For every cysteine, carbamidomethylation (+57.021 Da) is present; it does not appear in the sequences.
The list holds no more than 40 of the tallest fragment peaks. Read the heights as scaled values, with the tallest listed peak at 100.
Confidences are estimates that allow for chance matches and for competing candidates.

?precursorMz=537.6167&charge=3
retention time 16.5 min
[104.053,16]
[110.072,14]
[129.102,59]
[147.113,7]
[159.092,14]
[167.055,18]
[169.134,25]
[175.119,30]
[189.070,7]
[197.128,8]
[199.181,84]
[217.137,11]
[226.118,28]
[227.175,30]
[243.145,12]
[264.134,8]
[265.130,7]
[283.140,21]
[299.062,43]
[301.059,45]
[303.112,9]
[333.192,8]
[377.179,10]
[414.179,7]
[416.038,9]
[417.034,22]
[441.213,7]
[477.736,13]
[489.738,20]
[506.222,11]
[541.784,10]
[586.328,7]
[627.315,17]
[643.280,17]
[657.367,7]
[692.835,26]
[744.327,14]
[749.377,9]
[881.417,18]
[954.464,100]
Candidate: ILMGNKPLTHESDR
How sure: 99%
Elemental formula: C68H115N21O22S
Precursor error: +2.3 ppm
Backbone bonds with an ion: 10 of 13
Taxon: Chlamydomonas reinhardtii
Precursor neutral mass: 1609.828 Da
Fragment annotation:
- y1, 175.119
- y3, 377.179
- y4, 506.222
- y5, 643.280
- y6, 744.327
- y8, 954.464
- y8 2+, 477.736
- y9 2+, 541.784
- y11 2+, 627.315
- y12 2+, 692.835
- y13 2+, 749.377
- b2, 227.175
- a2, 199.181
- MG internal, 189.070
- NK internal, 243.145
- MGN internal, 303.112
- imm M, 104.053
- imm H, 110.072

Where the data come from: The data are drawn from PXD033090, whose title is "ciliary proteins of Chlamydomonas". The sample material stems from Chlamydomonas reinhardtii. Experimental condition: strain: 21gr (CC-1690, mt+); genotype: wild type; material: cilia. Enzyme: trypsin. Which instrument and fragmentation? Q Exactive HF and HCD.